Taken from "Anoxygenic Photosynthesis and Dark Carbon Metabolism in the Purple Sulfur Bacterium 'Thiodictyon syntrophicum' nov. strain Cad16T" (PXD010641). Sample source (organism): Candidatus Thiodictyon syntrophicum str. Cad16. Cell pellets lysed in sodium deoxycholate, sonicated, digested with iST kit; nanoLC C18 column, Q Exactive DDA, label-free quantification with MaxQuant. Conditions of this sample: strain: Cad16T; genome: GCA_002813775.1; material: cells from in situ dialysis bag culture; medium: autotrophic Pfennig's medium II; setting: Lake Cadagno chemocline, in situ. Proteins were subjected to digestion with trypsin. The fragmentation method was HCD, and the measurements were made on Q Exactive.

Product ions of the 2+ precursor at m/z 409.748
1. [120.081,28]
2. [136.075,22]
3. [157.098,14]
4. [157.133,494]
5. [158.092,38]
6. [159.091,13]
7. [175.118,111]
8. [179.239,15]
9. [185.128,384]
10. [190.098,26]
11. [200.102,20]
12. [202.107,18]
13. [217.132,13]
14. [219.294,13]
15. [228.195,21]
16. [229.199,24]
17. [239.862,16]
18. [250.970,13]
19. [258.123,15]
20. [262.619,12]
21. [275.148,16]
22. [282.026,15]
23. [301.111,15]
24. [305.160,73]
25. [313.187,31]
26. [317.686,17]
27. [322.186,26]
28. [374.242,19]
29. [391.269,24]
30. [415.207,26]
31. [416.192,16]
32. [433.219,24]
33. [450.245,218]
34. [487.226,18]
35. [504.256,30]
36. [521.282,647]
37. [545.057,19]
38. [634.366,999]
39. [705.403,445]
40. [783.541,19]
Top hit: LALAQFR 99%
Calculated mass: 817.4810 Da; Share of listed intensity explained: 89%
Ion assignments: y1 = 175.118, y2 = 322.186, y3 = 450.245, y4 = 521.282, y5 = 634.366, y5^2+ = 317.686, y6 = 705.403, b2 = 185.128, y1-NH3 = 158.092, y2-NH3 = 305.160, y3-NH3 = 433.219, y4-NH3 = 504.256, a2 = 157.133, int AQ = 200.102, int LAQ = 313.187, imm F = 120.081